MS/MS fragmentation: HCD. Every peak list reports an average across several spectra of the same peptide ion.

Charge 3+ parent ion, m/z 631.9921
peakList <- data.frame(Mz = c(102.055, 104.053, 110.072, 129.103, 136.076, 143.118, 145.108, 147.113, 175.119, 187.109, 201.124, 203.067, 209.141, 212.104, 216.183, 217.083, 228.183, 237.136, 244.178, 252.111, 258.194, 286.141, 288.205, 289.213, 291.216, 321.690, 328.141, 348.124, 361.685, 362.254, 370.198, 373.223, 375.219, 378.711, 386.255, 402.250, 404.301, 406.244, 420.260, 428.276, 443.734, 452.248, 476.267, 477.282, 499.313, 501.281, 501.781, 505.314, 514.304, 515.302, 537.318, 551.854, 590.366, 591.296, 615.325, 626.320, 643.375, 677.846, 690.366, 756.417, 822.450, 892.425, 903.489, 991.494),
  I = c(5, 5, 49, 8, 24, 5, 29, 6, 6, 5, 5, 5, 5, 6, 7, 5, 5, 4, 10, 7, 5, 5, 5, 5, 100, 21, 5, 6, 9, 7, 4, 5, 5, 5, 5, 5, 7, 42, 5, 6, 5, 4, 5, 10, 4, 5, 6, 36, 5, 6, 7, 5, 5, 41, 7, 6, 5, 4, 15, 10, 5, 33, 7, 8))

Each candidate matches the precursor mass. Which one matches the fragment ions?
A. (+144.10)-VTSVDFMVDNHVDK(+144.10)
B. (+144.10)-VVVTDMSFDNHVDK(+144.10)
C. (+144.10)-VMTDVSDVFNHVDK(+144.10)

Chosen: C ((+144.10)-VMTDVSDVFNHVDK(+144.10)). Counting the matched b and y ions gives 7 for A, 7 for B and 16 for C.

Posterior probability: 0.99
Marked peaks: 104.053 [imm(M)], 110.072 [imm(H)], 145.108 [intact tag], 187.109 [int(VS)], 203.067 [int(SD)], 209.141 [int(HV-CO)], 216.183 [a1], 217.083 [int(TD)], 237.136 [int(HV)], 244.178 [b1], 252.111 [int(NH)], 291.216 [y1], 321.690 [y4(2+)], 348.124 [int(MTD)], 370.198 [y5-NH3(2+)], 375.219 [b2], 378.711 [y5(2+)], 406.244 [y2], 443.734 [y6-NH3(2+)], 452.248 [y6(2+)], 476.267 [b3], 501.781 [y7(2+)], 505.314 [y3], 591.296 [b4], 626.320 [precursor-NH3(3+)], 690.366 [b5], 756.417 [y5], 892.425 [b7], 903.489 [y6], 991.494 [b8]